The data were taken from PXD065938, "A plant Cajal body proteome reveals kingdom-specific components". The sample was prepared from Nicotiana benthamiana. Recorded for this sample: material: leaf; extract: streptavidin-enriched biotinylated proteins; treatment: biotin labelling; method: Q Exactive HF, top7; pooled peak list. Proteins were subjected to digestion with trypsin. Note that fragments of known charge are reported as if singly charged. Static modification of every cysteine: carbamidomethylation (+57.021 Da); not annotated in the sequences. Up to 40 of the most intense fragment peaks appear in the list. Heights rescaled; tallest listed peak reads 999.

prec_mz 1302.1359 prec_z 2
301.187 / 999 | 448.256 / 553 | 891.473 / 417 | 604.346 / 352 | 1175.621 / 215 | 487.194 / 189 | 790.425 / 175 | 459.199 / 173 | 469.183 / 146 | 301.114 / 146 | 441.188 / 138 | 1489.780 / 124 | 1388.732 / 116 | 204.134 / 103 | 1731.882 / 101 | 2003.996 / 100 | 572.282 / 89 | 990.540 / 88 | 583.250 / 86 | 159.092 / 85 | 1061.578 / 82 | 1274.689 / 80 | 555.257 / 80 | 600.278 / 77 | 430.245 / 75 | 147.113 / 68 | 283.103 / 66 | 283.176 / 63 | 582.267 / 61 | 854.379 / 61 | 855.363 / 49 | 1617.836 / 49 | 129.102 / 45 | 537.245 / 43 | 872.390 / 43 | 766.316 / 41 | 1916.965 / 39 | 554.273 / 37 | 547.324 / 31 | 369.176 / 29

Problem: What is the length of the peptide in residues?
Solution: The peptide has 24 residues.

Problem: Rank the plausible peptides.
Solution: {"EGNWISNANQTNVNAVTWGVFPGK": "99%"}

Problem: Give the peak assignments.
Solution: y3 (301.187) | y4 (448.256) | y8 (891.473) | y6 (604.346) | y11 (1175.621) | b4 (487.194) | y7 (790.425) | a4 (459.199) | b4-18 (469.183) | b3 (301.114) | y14 (1489.780) | y13 (1388.732) | y2 (204.134) | y16 (1731.882) | y19 (2003.996) | a5 (572.282) | y9 (990.540) | b5-17 (583.250) | W immonium (159.092) | y10 (1061.578) | y12 (1274.689) | b5 (600.278) | y4-18 (430.245) | y1 (147.113) | b3-18 (283.103) | y3-18 (283.176) | b5-18 (582.267) | b8-18 (854.379) | b8-17 (855.363) | y15 (1617.836) | y1-18 (129.102) | b8 (872.390) | y18 (1916.965) | y5 (547.324)

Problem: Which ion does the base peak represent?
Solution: The m/z 301.187 peak is y3, meaning the last 3 residues (PGK), charge 1+.

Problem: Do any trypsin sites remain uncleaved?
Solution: No, none.

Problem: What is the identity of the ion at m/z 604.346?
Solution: Identity of m/z 604.346: y6 - the last 6 residues (GVFPGK), charge 1+.